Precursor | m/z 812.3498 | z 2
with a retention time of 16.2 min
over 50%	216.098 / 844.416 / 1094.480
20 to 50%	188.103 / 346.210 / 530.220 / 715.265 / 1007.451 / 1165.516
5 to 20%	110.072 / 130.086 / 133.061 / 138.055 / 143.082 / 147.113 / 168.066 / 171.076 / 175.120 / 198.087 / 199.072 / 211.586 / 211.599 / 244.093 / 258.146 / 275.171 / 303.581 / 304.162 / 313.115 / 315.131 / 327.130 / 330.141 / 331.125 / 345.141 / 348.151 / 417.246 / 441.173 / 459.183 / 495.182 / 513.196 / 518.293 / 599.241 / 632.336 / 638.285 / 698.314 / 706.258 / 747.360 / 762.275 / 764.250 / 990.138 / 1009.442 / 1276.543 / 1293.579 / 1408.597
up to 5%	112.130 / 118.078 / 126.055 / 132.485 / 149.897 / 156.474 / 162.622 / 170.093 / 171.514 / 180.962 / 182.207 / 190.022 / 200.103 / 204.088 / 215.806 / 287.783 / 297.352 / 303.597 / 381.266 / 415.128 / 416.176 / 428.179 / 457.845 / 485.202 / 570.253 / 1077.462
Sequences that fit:
1) NTDQASM[Dioxidation]PDNTAAQK: 90%
Modified residues: dioxidation on M7
Formula: C62H102N20O29S
Calculated monoisotopic mass: 1622.6842 Da
Backbone bonds with an ion: 13 of 14
Precursor neutral mass: 1622.685 Da
Order not shown by the fragments: N1-T2
Ions assigned:
| m/z | ion |
|---|---|
| 130.086 | y1-17 |
| 143.082 | internal-AA |
| 147.113 | y1 |
| 188.103 | a2 |
| 198.087 | b2-18 |
| 199.072 | b2-17 |
| 200.103 | internal-QA |
| 216.098 | b2 |
| 244.093 | internal-DQ |
| 258.146 | y2-17 |
| 275.171 | y2 |
| 313.115 | b3-18 |
| 315.131 | internal-DQA |
| 327.130 | internal-PDN |
| 331.125 | b3 |
| 345.141 | internal-TDQ |
| 346.210 | y3 |
| 416.176 | internal-TDQA |
| 417.246 | y4 |
| 428.179 | internal-PDNT |
| 441.173 | b4-18 |
| 459.183 | b4 |
| 513.196 | b5-17 |
| 518.293 | y5 |
| 530.220 | b5 |
| 570.253 | internal-PDNTAA |
| 599.241 | b6-18 |
| 632.336 | y6 |
| 638.285 | y12-18(2+) |
| 747.360 | y7 |
| 762.275 | b7-18 |
| 844.416 | y8 |
| 1007.451 | y9 |
| 1077.462 | y10-17 |
| 1094.480 | y10 |
| 1165.516 | y11 |
| 1276.543 | y12-17 |
| 1293.579 | y12 |
| 1408.597 | y13 |

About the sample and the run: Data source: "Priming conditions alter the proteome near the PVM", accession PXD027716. The analysed material came from Mus musculus. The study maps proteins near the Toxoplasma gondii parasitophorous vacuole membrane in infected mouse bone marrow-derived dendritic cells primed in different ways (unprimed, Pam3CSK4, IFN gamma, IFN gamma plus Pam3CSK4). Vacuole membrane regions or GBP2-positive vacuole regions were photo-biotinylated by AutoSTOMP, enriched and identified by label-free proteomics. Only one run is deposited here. The sample: strain: T. gondii ME49 expressing GFP and luciferase; material: bone marrow-derived dendritic cells; treatment: Toxoplasma gondii infection; time: 2 h post-infection. Proteolytic enzyme: trypsin. Instrument: Q Exactive HF; fragmentation: HCD.